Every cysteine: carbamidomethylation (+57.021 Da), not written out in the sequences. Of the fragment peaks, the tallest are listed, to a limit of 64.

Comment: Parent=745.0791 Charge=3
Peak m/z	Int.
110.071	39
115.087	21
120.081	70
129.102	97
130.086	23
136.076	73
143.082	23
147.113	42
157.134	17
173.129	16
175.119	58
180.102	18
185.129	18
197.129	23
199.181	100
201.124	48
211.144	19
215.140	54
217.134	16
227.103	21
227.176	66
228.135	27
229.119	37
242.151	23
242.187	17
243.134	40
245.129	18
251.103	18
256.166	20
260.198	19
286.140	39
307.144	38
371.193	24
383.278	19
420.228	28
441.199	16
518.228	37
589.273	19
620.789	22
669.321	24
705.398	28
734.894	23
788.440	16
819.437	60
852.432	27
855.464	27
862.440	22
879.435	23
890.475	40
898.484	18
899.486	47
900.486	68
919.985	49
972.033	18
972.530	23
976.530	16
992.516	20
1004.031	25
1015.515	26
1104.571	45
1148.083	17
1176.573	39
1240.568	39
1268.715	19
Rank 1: LLLQTRPAFGGNIM(ox)ATILCK
Estimated confidence: 90%
PTMs: oxidation on M14; Calculated monoisotopic mass: 2232.2123 Da; Intensity explained: 32%; Backbone bonds with an ion: 7 of 19; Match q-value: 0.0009; Precursor neutral mass: 2232.215 Da; Stretches of unproven order: L3-N12, A15-I17
Ion assignments: {"199.181": "a2", "129.102": "y1-H2O", "120.081": "immonium F", "227.176": "b2", "147.113": "y1", "1176.573": "y11-NH3", "307.144": "y2", "705.398": "y6", "420.228": "y3", "852.432": "y7", "1004.031": "y18(2+)", "130.086": "y1-NH3", "972.530": "y18-CH4SO(2+) isotope", "1268.715": "b12", "972.033": "y18-CH4SO(2+)", "788.440": "y7-CH4SO"}

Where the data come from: Digestion was done with trypsin. Run on Orbitrap Exploris 480, fragmented with HCD.